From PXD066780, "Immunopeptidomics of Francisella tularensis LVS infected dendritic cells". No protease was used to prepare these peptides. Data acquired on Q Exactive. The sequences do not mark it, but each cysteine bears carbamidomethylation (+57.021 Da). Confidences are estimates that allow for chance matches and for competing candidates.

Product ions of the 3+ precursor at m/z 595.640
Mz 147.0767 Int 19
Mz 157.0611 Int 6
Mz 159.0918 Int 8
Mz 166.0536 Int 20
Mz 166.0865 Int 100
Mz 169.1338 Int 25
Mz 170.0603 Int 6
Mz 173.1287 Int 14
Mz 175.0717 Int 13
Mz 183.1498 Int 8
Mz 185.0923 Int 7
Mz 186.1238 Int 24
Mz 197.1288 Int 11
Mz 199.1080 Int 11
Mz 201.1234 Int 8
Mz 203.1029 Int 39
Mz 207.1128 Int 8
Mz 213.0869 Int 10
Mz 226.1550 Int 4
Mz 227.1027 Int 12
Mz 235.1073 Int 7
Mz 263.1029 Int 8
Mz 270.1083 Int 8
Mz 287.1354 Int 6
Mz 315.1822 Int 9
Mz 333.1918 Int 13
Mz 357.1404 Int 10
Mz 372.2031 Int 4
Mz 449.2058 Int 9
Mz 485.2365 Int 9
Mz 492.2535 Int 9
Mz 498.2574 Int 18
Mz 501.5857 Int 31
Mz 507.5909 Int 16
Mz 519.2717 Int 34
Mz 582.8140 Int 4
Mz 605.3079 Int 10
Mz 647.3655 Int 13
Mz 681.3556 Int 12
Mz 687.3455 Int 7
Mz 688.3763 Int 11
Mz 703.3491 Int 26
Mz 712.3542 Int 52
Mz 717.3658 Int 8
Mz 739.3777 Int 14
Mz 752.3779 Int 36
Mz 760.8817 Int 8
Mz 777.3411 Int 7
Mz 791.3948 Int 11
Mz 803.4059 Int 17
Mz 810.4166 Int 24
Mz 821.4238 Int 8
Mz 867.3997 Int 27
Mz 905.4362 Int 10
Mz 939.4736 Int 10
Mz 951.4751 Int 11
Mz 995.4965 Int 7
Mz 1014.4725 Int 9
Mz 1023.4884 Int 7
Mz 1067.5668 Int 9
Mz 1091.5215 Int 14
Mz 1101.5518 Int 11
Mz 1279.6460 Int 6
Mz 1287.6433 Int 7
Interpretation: FGKWKYEKPDGSPVF
Confidence in the match: 99%
Elemental formula: C87H121N19O22 | Theoretical neutral mass: 1783.8934 Da | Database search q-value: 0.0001 | Source protein: CD166 antigen (Alcam, Q61490) | Position in protein: 53-67
Ions assigned:
immonium W	159.0918
y1	166.0865
internal PDG	270.1083
b3-H2O	315.1822
b3	333.1918
internal PDGS	357.1404
internal GKW	372.2031
b4	519.2717
b9++	582.8140
b5	647.3655
b12-H2O++	703.3491
b12++	712.3542
b13++	760.8817
b7	939.4736
b8	1067.5668
b10	1279.6460